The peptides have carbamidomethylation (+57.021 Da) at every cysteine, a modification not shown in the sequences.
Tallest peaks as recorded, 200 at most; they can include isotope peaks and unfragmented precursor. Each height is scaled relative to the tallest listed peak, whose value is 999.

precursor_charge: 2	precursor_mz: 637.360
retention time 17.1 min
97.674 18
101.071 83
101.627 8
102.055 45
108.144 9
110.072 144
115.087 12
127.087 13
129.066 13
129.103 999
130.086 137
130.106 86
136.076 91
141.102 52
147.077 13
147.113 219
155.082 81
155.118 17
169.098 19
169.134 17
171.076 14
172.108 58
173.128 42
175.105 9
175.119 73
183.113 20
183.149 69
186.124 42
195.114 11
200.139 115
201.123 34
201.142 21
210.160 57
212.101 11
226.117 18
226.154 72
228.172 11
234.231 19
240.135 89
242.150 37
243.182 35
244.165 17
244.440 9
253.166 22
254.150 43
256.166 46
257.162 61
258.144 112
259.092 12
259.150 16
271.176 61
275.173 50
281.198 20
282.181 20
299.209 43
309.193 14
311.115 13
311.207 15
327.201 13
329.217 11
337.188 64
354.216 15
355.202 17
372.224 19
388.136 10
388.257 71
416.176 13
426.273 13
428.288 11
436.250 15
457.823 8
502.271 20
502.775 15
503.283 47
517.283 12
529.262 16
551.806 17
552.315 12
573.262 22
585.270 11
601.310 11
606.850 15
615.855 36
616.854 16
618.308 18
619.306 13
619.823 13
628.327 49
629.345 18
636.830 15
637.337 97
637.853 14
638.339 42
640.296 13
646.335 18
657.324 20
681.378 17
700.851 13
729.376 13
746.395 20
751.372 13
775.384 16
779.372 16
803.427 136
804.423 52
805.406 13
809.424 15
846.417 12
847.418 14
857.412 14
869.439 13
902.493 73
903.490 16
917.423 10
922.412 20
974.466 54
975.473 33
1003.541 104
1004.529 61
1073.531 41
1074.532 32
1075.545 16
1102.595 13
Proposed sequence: [Carbamyl]-KVTVGKDDIQK
Match confidence: secure
Modifications: carbamylation on the N-terminus
Chemical formula: C54H96N16O19
Calculated mass: 1272.7038 Da
Explained intensity: 50%
Source protein: Myosin-11 (MYH11, P35749)
Measured neutral mass: 1272.705 Da
Residues whose order the peaks leave open: G5-K6
What each peak is: 129.10 = y1-H2O; 147.11 = y1; 130.09 = y1-NH3; 803.43 = y7; 258.14 = y2-NH3; 1003.54 = y9; 130.11 = y1-H2O iso1; 101.07 = immonium Q; 902.49 = y8; 388.26 = y3; 257.16 = y2-H2O; 271.18 = b2; 172.11 = b1; 275.17 = y2; 503.28 = y4; 254.15 = b2-NH3; 243.18 = a2; 253.17 = b2-H2O; 502.27 = y9++; 372.22 = b3; 618.31 = y5; 551.81 = y10++; 355.20 = b3-NH3; 259.15 = y2-NH3 iso1; 903.49 = y8 iso1; 502.78 = y9++ iso1; 354.22 = b3-H2O; 729.38 = y6-NH3; 869.44 = b8-NH3; 619.31 = y5 iso1; 416.18 = internal-GKDD

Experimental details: Sample: Homo sapiens. Experimental condition: material: lung tissue; clinical group: lung squamous cell carcinoma tumor; method: label-free LC-MS/MS, Q Exactive, basic reversed-phase fractionation; fraction: bRPLC fraction 01. The proteins underwent trypsin digestion. Fragmentation: HCD.